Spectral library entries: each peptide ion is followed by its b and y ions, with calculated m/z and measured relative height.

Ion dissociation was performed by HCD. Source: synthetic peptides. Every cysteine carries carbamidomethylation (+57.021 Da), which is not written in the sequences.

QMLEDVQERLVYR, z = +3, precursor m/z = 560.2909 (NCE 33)
(175.119 : 114) [y1]
(260.106 : 35) [b2]
(338.182 : 32) [y2]
(353.722 : 61) [y5²⁺]
(373.190 : 16) [b3]
(418.243 : 32) [y6²⁺]
(437.251 : 27) [y3]
(482.272 : 117) [y7²⁺]
(531.806 : 591) [y8²⁺]
(550.335 : 33) [y4]
(589.320 : 679) [y9²⁺]
(653.841 : 892) [y10²⁺]
(710.383 : 999) [y11²⁺]
(752.877 : 7) [b12²⁺]
(775.903 : 142) [y12²⁺]

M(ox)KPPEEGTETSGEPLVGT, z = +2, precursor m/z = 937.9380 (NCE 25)
(177.087 : 56) [y2]
(276.138 : 679) [b2]
(486.292 : 999) [y5]
(599.286 : 60) [b5]
(695.296 : 378) [b13²⁺]
(728.328 : 104) [b6]
(743.822 : 377) [b14²⁺]
(785.350 : 86) [b7]
(800.364 : 612) [b15²⁺]
(849.898 : 406) [b16²⁺]
(878.409 : 158) [b17²⁺]
(886.398 : 72) [b8]
(1015.440 : 102) [b9]
(1116.488 : 95) [b10]
(1203.520 : 57) [b11]
(1389.584 : 850) [b13]
(1599.721 : 396) [b15]
(1599.738 : 396) [y16]

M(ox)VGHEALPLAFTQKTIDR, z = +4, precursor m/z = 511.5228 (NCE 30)
(175.119 : 163) [y1]
(247.111 : 15) [b2]
(252.642 : 9) [y4²⁺]
(254.149 : 4) [y6³⁺]
(285.621 : 68) [b5²⁺]
(290.146 : 25) [y2]
(316.690 : 12) [y5²⁺]
(321.139 : 158) [b6²⁺]
(377.681 : 34) [b7²⁺]
(380.719 : 10) [y6²⁺]
(403.230 : 33) [y3]
(426.208 : 45) [b8²⁺]
(430.579 : 599) [y11³⁺]
(431.243 : 162) [y7²⁺]
(441.191 : 28) [b4]
(468.273 : 17) [y12³⁺]
(482.750 : 13) [b9²⁺]
(504.278 : 117) [y4]
(504.777 : 104) [y8²⁺]
(540.296 : 361) [y9²⁺]
(570.234 : 41) [b5]
(580.653 : 18) [y15³⁺]
(585.315 : 9) [b16³⁺]
(596.838 : 253) [y10²⁺]
(599.660 : 59) [y16³⁺]
(632.373 : 72) [y5]
(632.683 : 22) [y17³⁺]
(641.271 : 342) [b6]
(645.364 : 999) [y11²⁺]
(701.906 : 36) [y12²⁺]
(754.355 : 183) [b7]
(760.431 : 32) [y6]
(801.946 : 15) [y14²⁺]
(861.479 : 53) [y7]
(1008.547 : 37) [y8]
(1035.529 : 6) [b10]
(1079.584 : 44) [y9]
(1192.668 : 6) [y10]

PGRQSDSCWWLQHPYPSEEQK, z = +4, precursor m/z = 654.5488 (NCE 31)
(147.113 : 481) [y1]
(155.081 : 141) [b2]
(275.171 : 142) [y2]
(321.154 : 393) [b6²⁺]
(364.670 : 86) [b7²⁺]
(439.241 : 82) [b4]
(444.685 : 254) [b8²⁺]
(489.232 : 132) [y8²⁺]
(526.273 : 269) [b5]
(537.725 : 232) [b9²⁺]
(557.762 : 162) [y9²⁺]
(620.289 : 173) [y5]
(630.764 : 141) [b10²⁺]
(641.300 : 312) [b6]
(678.333 : 445) [y11²⁺]
(717.341 : 999) [y6]
(728.332 : 344) [b7]
(771.373 : 609) [y12²⁺]
(840.045 : 98) [y20³⁺]
(864.412 : 323) [y13²⁺]
(888.363 : 293) [b8]
(977.457 : 846) [y8]
(1074.442 : 221) [b9]
(1106.487 : 135) [b18²⁺]
(1114.516 : 141) [y9]
(1501.664 : 80) [b12]

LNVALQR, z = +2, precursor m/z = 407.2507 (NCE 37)
(175.119 : 687) [y1]
(228.134 : 731) [b2]
(303.178 : 215) [y2]
(327.203 : 42) [b3]
(398.240 : 33) [b4]
(416.262 : 587) [y3]
(487.299 : 999) [y4]
(586.367 : 742) [y5]
(700.410 : 466) [y6]

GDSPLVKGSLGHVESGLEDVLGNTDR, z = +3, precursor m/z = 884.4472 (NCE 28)
(173.056 : 47) [b2]
(175.119 : 255) [y1]
(260.088 : 87) [b3]
(290.146 : 27) [y2]
(357.140 : 72) [b4]
(391.194 : 67) [y3]
(470.225 : 199) [b5]
(505.237 : 78) [y4]
(562.258 : 599) [y5]
(569.293 : 316) [b6]
(574.807 : 999) [b12²⁺]
(624.341 : 523) [b13²⁺]
(638.312 : 49) [y12²⁺]
(675.342 : 521) [y6]
(688.862 : 639) [b14²⁺]
(697.388 : 37) [b7]
(732.378 : 265) [b15²⁺]
(752.368 : 128) [y14²⁺]
(754.409 : 35) [b8]
(760.889 : 250) [b16²⁺]
(774.410 : 331) [y7]
(817.431 : 249) [b17²⁺]
(820.897 : 81) [y15²⁺]
(841.441 : 68) [b9]
(849.408 : 65) [y16²⁺]
(881.952 : 207) [b18²⁺]
(889.437 : 421) [y8]
(905.950 : 37) [y17²⁺]
(939.466 : 219) [b19²⁺]
(949.466 : 53) [y18²⁺]
(954.525 : 38) [b10]
(977.977 : 392) [y19²⁺]
(989.000 : 139) [b20²⁺]
(1011.547 : 137) [b11]
(1018.480 : 405) [y9]
(1042.024 : 467) [y20²⁺]
(1045.542 : 121) [b21²⁺]
(1091.559 : 167) [y21²⁺]
(1131.564 : 179) [y10]
(1148.101 : 54) [y22²⁺]
(1148.606 : 172) [b12]
(1188.585 : 263) [y11]
(1196.627 : 84) [y23²⁺]
(1247.674 : 32) [b13]
(1275.618 : 435) [y12]
(1376.717 : 34) [b14]
(1404.660 : 554) [y13]
(1503.729 : 168) [y14]

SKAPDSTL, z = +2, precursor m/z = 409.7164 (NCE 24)
(132.102 : 999) [y1]
(216.134 : 455) [b2]
(233.150 : 594) [y2]
(344.169 : 213) [b7²⁺]
(532.261 : 235) [y5]
(586.283 : 348) [b6]
(603.298 : 539) [y6]
(687.331 : 946) [b7]

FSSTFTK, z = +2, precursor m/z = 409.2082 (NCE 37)
(147.113 : 433) [y1]
(235.108 : 121) [b2]
(248.160 : 999) [y2]
(395.229 : 430) [y3]
(423.187 : 27) [b4]
(496.277 : 168) [y4]
(583.309 : 287) [y5]
(670.341 : 420) [y6]

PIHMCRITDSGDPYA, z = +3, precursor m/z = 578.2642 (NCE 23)
(211.144 : 4) [b2]
(253.118 : 32) [y2]
(348.203 : 7) [b3]
(350.171 : 50) [y3]
(454.733 : 2) [b7²⁺]
(479.243 : 4) [b4]
(505.257 : 5) [b8²⁺]
(562.771 : 12) [b9²⁺]
(606.287 : 8) [b10²⁺]
(634.797 : 22) [b11²⁺]
(692.311 : 999) [b12²⁺]
(740.837 : 575) [b13²⁺]
(822.369 : 111) [b14²⁺]
(908.459 : 4) [b7]
(1124.534 : 2) [b9]
(1383.614 : 19) [b12]

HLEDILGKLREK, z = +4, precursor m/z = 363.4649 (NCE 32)
(147.113 : 479) [y1]
(251.150 : 590) [b2]
(365.732 : 433) [y6²⁺]
(380.193 : 117) [b3]
(422.274 : 168) [y7²⁺]
(495.220 : 999) [b4]
(545.341 : 721) [y4]
(608.304 : 136) [b5]
(673.436 : 149) [y5]
(730.457 : 345) [y6]

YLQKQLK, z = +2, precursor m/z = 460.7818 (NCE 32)
(147.113 : 463) [y1]
(260.197 : 202) [y2]
(277.155 : 375) [b2]
(322.708 : 68) [y5²⁺]
(379.250 : 494) [y6²⁺]
(388.255 : 298) [y3]
(405.213 : 141) [b3]
(516.350 : 481) [y4]
(533.308 : 74) [b4]
(644.409 : 999) [y5]
(661.367 : 232) [b5]
(757.493 : 440) [y6]
(774.451 : 118) [b6]

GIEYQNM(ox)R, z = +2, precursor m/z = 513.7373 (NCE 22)
(171.113 : 770) [b2]
(175.119 : 121) [y1]
(300.155 : 414) [b3]
(322.154 : 99) [y2]
(364.163 : 122) [y5²⁺]
(428.685 : 627) [y6²⁺]
(436.197 : 412) [y3]
(463.219 : 127) [b4]
(564.256 : 557) [y4]
(591.277 : 176) [b5]
(727.319 : 999) [y5]
(856.362 : 884) [y6]